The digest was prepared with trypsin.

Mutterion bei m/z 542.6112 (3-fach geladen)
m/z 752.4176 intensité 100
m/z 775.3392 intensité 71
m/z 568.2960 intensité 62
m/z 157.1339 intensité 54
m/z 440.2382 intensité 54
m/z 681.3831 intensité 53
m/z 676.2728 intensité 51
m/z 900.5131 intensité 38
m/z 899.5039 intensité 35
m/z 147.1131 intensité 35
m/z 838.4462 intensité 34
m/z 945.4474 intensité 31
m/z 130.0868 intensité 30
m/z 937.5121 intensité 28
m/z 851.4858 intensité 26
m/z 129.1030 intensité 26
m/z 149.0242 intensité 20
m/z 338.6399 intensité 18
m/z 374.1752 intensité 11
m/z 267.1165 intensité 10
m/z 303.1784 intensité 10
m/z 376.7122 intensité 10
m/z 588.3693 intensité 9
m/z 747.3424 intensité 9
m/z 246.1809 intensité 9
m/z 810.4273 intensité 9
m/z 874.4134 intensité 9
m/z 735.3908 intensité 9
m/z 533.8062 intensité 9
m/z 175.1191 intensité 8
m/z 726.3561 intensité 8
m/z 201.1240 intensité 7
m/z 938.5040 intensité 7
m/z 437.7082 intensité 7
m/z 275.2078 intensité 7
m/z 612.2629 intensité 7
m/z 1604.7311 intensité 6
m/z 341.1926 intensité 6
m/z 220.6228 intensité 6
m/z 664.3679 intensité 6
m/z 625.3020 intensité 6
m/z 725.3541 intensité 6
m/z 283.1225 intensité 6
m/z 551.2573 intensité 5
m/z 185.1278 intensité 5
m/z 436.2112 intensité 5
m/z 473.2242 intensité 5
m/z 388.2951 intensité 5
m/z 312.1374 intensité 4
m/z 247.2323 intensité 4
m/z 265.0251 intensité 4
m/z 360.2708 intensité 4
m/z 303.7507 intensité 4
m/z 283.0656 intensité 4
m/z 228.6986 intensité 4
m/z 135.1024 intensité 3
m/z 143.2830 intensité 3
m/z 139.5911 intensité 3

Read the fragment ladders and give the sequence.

For precursor m/z 542.6112 and charge 3+: neutral mass 1624.812 Da.

y series, read from the C-terminus, beginning at water plus a proton (19.018):
y1 175.1191: +156.1013 = R
y2 303.1784: +128.0593 = Q
y3 440.2382: +137.0598 = H
y4 568.2960: +128.0578 = Q
y5 681.3831: +113.0871 = L/I
y6 752.4176: +71.0345 = A
y7 851.4858: +99.0682 = V
Gap from the last y ion to MH+: 774.33 = a gap, left open

The b ladder begins at 1.007 (a proton) and is read from the N-terminus:
b(n) 676.2728: +675.2655 = a gap, left open
b(n) 775.3392: +99.0664 = V
b(n) 874.4134: +99.0742 = V
b(n) 945.4474: +71.0340 = A

That gives {675.2655}VVALQHQR; these steps do not settle the rest. I and L are not distinguished.

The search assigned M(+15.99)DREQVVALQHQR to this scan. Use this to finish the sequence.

- M(+15.99)DREQ: calculated 675.265, observed 675.2655
Total: 1624.810 Da calculated, 1624.812 Da from the precursor.

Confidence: confident, 99%
Ion assignments:
752.42 → y6
775.34 → b6
568.30 → y4
157.13 → internal AL-28
440.24 → y3
681.38 → y5
676.27 → b5
945.45 → b8
851.49 → y7
338.64 → b5^2+
303.18 → y2
376.71 → y6^2+
747.34 → a6
874.41 → b7
735.39 → y6-17
175.12 → y1
726.36 → b12^2+
437.71 → b7^2+
341.19 → y5^2+
220.62 → y3^2+
185.13 → internal AL
473.22 → b8^2+